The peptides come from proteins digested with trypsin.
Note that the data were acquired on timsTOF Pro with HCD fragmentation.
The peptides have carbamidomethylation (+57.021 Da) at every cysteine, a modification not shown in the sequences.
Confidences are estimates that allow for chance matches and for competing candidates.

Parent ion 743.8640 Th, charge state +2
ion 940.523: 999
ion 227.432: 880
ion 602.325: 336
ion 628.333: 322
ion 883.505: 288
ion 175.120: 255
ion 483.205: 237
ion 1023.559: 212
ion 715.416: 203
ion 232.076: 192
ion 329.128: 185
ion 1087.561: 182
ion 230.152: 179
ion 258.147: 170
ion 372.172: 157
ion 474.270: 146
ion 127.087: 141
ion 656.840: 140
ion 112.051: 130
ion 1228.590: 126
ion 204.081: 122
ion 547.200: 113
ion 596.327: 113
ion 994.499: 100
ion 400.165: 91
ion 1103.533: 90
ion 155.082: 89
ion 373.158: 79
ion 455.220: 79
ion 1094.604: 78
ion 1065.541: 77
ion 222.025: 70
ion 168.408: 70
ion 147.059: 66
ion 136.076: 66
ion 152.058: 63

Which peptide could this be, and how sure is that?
{"[Carbamyl]-MGPAM[Oxidation]GPALGAGIER": "85%"}

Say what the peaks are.
127.087: int(GP-CO), 147.059: a_1, 155.082: int(GP), 175.120: y_1, 204.081: a_2, 232.076: b_2, 329.128: b_3, 372.172: a_4, 373.158: int(GPAM[Oxidation]), 400.165: b_4, 474.270: y_4, 483.205: b_5-CH4SO, 547.200: b_5, 596.327: y_13-CH4SO^2, 602.325: y_6, 628.333: y_13^2, 656.840: y_14^2, 715.416: y_7, 883.505: y_9, 940.523: y_10, 1023.559: y_11-CH4SO, 1087.561: y_11, 1094.604: y_12-CH4SO

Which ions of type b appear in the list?
b2, b3, b4 and b5.